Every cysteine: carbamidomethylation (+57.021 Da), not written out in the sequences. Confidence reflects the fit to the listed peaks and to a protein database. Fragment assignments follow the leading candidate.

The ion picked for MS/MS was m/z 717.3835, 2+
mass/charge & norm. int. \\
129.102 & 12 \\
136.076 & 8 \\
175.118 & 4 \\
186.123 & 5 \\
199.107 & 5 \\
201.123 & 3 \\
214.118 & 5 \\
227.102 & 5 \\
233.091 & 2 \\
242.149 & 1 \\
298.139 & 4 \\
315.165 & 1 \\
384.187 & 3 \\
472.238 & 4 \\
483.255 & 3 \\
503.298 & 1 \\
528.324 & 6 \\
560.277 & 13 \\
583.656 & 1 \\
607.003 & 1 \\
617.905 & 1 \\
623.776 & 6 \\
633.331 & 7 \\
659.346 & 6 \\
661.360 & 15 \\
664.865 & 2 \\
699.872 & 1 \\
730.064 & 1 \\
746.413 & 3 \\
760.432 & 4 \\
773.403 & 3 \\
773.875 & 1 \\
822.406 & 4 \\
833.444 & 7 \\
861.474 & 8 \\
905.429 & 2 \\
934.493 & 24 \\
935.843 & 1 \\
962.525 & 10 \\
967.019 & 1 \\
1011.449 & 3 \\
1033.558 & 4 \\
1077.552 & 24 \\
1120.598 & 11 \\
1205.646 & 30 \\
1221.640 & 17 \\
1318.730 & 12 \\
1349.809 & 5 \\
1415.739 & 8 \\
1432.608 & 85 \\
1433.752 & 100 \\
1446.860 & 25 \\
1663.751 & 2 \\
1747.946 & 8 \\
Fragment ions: 175.118 y1 +R, 503.298 y4 +LSQ, 661.360 y6 +GT, 760.432 y7 +V, 861.474 y8 +T, 962.525 y9 +T, 1077.552 y10 +D, 1205.646 y11 +K, 1318.730 y12 +I, 472.238 b4, 773.403 b7 +TTV, 201.123 a2, 1433.752 parent
Potential peptides:
1. DIKDTTVGTLSQR (99%)
PTMs: none
Molecular formula: C59H104N18O23
Calculated mass: 1432.7522 Da
Precursor mass error: +0.2 ppm
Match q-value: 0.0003

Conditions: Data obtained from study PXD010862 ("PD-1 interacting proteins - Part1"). The sample originates from Mus musculus. Sample details: material: CD4+ effector T cells; extract: Strep-Tactin affinity purification of PD-1 complexes. Enzyme: trypsin. Analysis was carried out on Orbitrap Fusion Lumos. Where isotope peaks gave a fragment's charge, it was converted to its singly charged m/z.